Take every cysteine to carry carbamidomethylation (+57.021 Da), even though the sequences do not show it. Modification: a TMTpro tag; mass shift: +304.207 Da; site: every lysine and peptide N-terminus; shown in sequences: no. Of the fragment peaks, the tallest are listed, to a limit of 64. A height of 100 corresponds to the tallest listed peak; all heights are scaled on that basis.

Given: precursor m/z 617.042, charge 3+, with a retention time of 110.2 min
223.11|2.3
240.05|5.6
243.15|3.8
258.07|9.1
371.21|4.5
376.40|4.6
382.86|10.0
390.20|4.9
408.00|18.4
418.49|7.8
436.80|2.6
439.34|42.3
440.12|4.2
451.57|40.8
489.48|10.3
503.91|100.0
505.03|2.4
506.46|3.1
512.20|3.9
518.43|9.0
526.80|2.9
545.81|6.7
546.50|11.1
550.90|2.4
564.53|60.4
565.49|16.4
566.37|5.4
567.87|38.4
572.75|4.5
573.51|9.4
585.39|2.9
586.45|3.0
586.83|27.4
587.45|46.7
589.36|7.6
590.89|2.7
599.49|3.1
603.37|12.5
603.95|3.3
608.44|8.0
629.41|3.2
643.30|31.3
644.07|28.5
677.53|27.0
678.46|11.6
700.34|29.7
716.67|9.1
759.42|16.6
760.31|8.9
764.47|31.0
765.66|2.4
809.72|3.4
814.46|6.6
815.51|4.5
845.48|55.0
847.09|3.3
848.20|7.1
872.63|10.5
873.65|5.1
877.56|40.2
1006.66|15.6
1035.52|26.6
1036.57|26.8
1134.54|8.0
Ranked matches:
1. LPEDLYHLIK: 99%
Matched intensity: 41%; Source protein: Small ribosomal subunit protein uS15 (Rps13, P62301); Taxon: Mus musculus; Observed mass: 1848.104 Da; Order not shown by the fragments: P2-E3
Ion assignments: 408.00 is y_4++ | 418.49 is b_1 | 436.80 is b_5++ | 451.57 is y_1 | 489.48 is y_5++ | 518.43 is b_6++ | 545.81 is y_6++ | 564.53 is y_2 | 565.49 is y_2 isotope | 586.83 is b_7++ | 603.37 is y_7++ | 643.30 is b_8++ | 677.53 is y_3 | 678.46 is y_3 isotope | 700.34 is b_9++ | 716.67 is y_9++ | 759.42 is b_4 | 760.31 is b_4 isotope | 814.46 is y_4 | 815.51 is y_4 isotope | 872.63 is b_5 | 873.65 is b_5 isotope | 1035.52 is b_6

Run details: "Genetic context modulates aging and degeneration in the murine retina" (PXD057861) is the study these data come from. Sample: Mus musculus. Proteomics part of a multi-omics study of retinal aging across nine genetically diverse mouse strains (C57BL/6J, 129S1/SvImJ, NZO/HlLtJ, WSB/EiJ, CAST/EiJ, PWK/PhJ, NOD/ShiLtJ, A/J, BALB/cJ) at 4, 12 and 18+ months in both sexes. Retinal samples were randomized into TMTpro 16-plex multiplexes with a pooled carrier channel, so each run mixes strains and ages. Conditions of this sample: material: retina; mixed conditions: nine mouse strains at 4, 12 and 18 months, both sexes, plus pooled carrier channel. Digest: trypsin. Instrument: Orbitrap Eclipse; fragmentation: CID. MS2 resolution: low (0.5 m/z tolerance).